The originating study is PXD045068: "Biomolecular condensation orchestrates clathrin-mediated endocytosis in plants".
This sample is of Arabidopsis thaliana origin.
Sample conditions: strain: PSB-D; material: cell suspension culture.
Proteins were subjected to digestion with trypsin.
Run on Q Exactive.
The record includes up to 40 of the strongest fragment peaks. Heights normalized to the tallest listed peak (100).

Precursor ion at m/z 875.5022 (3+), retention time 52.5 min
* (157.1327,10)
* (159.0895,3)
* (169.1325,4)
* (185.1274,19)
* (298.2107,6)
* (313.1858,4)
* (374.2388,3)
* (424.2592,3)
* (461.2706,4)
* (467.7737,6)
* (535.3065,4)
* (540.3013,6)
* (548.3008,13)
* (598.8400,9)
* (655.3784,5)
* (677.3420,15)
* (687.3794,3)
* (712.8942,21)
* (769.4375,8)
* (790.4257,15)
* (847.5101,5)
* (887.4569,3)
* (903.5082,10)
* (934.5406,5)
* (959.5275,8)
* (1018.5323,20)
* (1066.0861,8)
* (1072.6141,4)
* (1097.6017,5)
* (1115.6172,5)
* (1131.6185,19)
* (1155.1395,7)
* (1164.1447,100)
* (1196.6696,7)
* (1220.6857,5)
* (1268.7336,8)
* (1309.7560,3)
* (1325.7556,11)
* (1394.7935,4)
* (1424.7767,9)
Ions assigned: [(374.2388, "y3"), (461.2706, "y4"), (548.3008, "y5"), (677.3420, "y6"), (790.4257, "y7"), (903.5082, "y8"), (1018.5323, "y9"), (1131.6185, "y10"), (1066.0861, "y19^2"), (1115.6172, "y20^2"), (1164.1447, "y21^2"), (1220.6857, "y22^2"), (185.1274, "b2"), (298.2107, "b3"), (1155.1395, "y21-18^2"), (157.1327, "a2")]
Proposed sequence: ALLPVANRPVLSYVLDLLESSNLK
Posterior probability: 99%
Modified residues: none; Formula: C120H202N30O35; Precursor error: -3.9 ppm; Intensity explained: 64%; Stretches of unproven order: A1-L2, A6-V14, N22-K24